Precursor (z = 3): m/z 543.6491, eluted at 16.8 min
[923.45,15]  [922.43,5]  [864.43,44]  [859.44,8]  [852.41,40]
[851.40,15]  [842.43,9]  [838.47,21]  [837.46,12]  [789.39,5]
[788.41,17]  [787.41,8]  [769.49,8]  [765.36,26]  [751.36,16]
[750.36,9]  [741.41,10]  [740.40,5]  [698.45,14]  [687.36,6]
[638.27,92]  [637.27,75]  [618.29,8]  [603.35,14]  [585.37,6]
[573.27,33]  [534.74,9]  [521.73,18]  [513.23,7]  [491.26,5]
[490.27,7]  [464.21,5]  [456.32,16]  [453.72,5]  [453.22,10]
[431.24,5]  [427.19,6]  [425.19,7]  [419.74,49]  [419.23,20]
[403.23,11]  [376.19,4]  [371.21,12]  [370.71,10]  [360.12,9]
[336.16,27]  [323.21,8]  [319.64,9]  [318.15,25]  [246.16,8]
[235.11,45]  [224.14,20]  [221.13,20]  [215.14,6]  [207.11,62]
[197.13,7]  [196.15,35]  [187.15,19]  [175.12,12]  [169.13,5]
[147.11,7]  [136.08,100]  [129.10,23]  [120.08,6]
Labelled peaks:
129.10 → y1-18
456.32 → y4
698.45 → y6
769.49 → y7
147.11 → y1
585.37 → y5
Peptide call: KTVNTAGSTALEPLVK
Probability: 90%
Chemical formula: C71H125N19O24; Calculated monoisotopic mass: 1627.9145 Da; Intensity explained: 6%; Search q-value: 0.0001; From protein: Phosphate-binding protein (DEACI_1036, A0A8S0VW57); Observed mass: 1627.925 Da; Order not shown by the fragments: K1-T9, P13-V15
Further peaks fit a co-eluting peptide: YATLPDM[Oxidation]MK, charge 2, m/z 543.26; its peaks: b2 235.11, b3 336.16, y3 425.19, y5 637.27, y6 750.36, y7 851.40

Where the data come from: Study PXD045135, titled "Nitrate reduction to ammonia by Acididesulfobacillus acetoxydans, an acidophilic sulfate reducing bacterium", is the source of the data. The sample was taken from Acididesulfobacillus acetoxydans. Acididesulfobacillus acetoxydans, an acidophilic sulfate reducer, was grown with nitrate or sulfate as electron acceptor to find enzymes of dissimilatory nitrate reduction to ammonium. Comparative proteomics of four biological replicates per condition was performed. Sample details: strain: DSM 29876; material: cells; medium: anoxic basal medium with glycerol and yeast extract; time: mid-exponential phase; treatment: nitrate as electron acceptor (20 mM nitrate). Enzymatic digestion was performed using trypsin. Instrument: Orbitrap Exploris 480; fragmentation: HCD.